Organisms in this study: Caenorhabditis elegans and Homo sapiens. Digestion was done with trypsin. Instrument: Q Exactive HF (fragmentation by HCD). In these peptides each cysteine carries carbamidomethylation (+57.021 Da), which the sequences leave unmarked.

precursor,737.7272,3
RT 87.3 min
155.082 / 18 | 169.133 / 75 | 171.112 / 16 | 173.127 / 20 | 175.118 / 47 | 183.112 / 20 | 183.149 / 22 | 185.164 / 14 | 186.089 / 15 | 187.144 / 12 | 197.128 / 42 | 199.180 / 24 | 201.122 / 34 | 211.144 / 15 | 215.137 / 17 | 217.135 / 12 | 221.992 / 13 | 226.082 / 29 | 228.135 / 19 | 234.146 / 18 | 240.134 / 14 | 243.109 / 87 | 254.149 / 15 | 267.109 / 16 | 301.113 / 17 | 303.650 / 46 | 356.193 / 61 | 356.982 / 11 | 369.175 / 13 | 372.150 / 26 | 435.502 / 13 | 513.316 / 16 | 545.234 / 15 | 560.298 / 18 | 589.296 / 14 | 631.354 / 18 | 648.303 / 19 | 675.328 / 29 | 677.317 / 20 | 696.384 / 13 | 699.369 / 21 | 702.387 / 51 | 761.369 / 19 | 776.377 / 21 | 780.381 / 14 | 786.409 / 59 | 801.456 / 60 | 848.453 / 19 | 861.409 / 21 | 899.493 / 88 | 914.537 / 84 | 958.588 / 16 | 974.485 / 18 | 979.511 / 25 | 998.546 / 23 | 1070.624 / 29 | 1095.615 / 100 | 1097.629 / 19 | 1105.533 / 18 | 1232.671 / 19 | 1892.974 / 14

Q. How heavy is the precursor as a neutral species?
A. Neutral mass = 3 × (m/z − 1.00728) = 2210.160 Da.

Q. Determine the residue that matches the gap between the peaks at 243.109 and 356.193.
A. The separation is 113.084, consistent with leucine or isoleucine (L/I) at residue mass 113.084.

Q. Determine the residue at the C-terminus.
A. That is arginine (R).

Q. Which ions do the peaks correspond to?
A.
mz,ion
1095.615,y10
899.493,y8
243.109,b2
356.193,b3
786.409,y7
175.118,y1
226.082,b2-NH3
979.511,b8
998.546,y9
699.369,y6
1232.671,y11
848.453,b7
513.316,y4

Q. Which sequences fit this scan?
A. {"NQLIHELMHPVLSGELQPR": "almost certain, 99%"}